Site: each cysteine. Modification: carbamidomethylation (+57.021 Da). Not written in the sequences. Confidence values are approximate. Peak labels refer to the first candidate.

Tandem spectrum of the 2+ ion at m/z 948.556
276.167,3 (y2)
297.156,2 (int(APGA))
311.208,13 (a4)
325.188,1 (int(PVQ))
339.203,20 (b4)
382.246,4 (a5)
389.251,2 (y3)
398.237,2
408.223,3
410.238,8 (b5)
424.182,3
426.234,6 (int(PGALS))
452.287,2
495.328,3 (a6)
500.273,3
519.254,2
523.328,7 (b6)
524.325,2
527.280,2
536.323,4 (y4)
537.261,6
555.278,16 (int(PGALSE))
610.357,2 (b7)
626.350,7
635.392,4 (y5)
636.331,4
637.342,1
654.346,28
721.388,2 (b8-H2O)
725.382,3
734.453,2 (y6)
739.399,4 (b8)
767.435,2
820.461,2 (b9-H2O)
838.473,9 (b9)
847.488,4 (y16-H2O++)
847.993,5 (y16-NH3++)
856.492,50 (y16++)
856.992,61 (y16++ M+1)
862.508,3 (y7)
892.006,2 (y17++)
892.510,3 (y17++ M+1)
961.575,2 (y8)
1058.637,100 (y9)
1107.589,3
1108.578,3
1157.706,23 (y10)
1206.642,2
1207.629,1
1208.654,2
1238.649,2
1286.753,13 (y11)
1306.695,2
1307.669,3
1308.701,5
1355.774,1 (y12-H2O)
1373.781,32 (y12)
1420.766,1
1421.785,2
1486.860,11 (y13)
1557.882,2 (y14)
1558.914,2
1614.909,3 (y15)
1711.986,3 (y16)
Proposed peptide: LAPGALSEVPVQVVFLTR, 0.90
Monoisotopic mass: 1895.0880 Da
Bond coverage: 16 of 17
Protein's organism: Myxococcus xanthus
Observed mass: 1895.097 Da
Order not fixed by the main ion series: T17-R18

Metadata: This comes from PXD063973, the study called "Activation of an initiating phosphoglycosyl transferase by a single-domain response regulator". The sample was sourced from Myxococcus xanthus DK 1622. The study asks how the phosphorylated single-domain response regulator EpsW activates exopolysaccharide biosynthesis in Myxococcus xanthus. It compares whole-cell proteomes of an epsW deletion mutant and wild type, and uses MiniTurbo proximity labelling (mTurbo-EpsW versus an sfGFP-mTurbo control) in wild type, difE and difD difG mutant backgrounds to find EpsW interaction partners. Sample conditions: strain: DK1622 background; material: cells. Cleavage enzyme: trypsin. Measured on Orbitrap Exploris 480 (HCD).